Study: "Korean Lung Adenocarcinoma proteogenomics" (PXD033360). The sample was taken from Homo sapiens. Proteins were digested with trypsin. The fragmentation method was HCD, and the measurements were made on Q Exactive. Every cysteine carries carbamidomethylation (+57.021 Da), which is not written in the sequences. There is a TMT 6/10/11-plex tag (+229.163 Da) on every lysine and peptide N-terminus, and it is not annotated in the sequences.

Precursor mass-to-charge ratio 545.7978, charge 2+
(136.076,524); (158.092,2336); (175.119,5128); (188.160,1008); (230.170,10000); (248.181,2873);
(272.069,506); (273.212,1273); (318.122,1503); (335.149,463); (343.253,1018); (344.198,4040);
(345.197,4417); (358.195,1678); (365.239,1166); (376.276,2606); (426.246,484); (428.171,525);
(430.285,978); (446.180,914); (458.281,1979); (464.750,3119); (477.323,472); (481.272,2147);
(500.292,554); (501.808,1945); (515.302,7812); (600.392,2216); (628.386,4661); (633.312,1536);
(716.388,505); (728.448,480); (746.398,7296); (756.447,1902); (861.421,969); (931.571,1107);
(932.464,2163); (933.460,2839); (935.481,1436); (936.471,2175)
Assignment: DLGIQCR
Est. probability: 0.99
Alternatives: nothing close
Modified residues: only the fixed ones; Bond coverage: 6 of 6; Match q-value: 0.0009; Protein match: Elongator complex protein 3 (ELP3, Q9H9T3); Location: 393-399; Taxon: Homo sapiens; Stretches of unproven order: none
Peak identities:
mz,ion
158.092,y1-NH3
175.119,y1
230.170,cleaved tag
318.122,y2-NH3
335.149,y2
345.197,b1
430.285,a2
446.180,y3-NH3
458.281,b2
515.302,b3
600.392,a4
628.386,b4
633.312,y5
728.448,a5
746.398,y6
756.447,b5